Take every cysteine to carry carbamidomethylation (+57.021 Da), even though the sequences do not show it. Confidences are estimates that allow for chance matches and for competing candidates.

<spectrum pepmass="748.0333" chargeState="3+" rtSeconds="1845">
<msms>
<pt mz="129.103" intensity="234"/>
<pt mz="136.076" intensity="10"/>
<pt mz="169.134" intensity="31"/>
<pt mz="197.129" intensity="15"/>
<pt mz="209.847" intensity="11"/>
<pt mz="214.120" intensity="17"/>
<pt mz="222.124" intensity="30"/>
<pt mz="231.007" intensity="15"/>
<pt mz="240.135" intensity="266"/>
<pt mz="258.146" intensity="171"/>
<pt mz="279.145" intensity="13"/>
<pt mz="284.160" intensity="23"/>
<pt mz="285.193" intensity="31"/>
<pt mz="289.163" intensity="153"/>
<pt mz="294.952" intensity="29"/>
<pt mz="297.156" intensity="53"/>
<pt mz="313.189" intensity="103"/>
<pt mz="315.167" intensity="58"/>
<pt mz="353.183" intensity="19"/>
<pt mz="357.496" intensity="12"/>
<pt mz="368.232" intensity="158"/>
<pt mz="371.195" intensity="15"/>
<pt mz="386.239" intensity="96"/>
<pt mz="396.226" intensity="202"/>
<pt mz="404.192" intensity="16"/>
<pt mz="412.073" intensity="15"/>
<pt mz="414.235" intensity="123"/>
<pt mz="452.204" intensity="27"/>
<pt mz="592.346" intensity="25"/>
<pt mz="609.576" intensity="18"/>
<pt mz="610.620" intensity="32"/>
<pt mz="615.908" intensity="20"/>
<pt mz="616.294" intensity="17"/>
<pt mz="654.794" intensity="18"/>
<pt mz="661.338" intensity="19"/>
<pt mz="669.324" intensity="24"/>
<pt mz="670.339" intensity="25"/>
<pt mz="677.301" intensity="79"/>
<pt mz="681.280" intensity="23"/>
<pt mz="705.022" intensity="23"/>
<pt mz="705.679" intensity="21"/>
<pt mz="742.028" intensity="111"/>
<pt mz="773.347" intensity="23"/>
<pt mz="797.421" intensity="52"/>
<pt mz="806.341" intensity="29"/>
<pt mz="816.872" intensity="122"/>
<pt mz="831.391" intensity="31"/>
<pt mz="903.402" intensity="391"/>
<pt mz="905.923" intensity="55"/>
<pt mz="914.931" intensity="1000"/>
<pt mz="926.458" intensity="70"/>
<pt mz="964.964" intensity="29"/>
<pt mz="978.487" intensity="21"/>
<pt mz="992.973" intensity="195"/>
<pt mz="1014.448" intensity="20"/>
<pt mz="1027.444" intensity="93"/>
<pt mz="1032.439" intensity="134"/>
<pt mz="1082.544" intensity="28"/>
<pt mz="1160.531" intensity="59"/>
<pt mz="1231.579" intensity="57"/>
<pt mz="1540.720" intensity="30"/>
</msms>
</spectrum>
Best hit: EKGVPVSGQEAKEPESWDGGR - 99%
Modified residues: none
Formula: C95H148N28O35
Monoisotopic mass: 2241.0662 Da
Backbone bonds with an ion: 13 of 20
Neutral mass: 2241.078 Da
Residues whose order the peaks leave open: E1-K2, P5-V6, G8-E10, S16-W17, G19-R21
Assignments: VP-CO internal (169.134) | VP internal (197.129) | b2-H2O+ (240.135) | b2+ (258.146) | PVS internal (284.160) | KGV internal (285.193) | y3+ (289.163) | b3-H2O+ (297.156) | b3+ (315.167) | a4+ (386.239) | b4-H2O+ (396.226) | y4+ (404.192) | b4+ (414.235) | y8++ (452.204) | b6-H2O+ (592.346) | y11++ (616.294) | b13-H2O++ (661.338) | b13++ (670.339) | y6+ (677.301) | p-H2O+++ (742.028) | y14++ (773.347) | y7+ (806.341) | y15++ (816.872) | y8+ (903.402) | y17-H2O++ (905.923) | y17++ (914.931) | y19++ (992.973) | y9+ (1032.439) | b11+ (1082.544) | y10+ (1160.531) | y11+ (1231.579)

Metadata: Organism: Homo sapiens. The protease here was trypsin. Fragmentation: HCD.